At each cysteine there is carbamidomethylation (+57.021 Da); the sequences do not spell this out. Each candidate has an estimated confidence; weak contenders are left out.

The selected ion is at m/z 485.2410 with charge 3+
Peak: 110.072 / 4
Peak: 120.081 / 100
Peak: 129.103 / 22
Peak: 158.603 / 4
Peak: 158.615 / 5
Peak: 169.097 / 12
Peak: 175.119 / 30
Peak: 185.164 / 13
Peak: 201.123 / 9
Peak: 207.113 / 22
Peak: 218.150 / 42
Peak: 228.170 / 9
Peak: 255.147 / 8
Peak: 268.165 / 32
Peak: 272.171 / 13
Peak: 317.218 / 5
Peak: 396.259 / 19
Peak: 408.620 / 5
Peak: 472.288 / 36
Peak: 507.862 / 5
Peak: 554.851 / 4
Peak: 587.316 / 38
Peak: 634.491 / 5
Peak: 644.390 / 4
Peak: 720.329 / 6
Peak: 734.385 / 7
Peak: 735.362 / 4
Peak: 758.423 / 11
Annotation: 175.119 [y1 +R], 272.171 [y2 +P], 472.288 [y4 +TV], 587.316 [y5 +D], 734.385 [y6 +F], 720.329 [b7], 255.147 [y2-NH3], 201.123 [int(TV)], 120.081 [Imm-F]
Match: DGKTNFGFDTVPR
Confidence: 0.90
Could also be: none
PTMs: none
Elemental formula: C64H96N18O21
Error: +1.0 ppm
Explained intensity: 52%
Bonds covered: 5 of 12
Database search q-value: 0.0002
Taxon: Escherichia coli

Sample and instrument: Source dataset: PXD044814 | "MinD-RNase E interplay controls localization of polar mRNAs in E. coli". The sample analysed here came from Escherichia coli. Conditions of this sample: strain: chi1488 (minicell-producing); material: minicells (cell poles); extract: anti-GFP pull-down of MS2-GFP-bound RNA, on-bead tryptic digest. The proteins had been digested by trypsin. The instrument used was Q Exactive Plus. Multiply charged fragments may be listed at their singly charged m/z, since the data were charge-deconvoluted.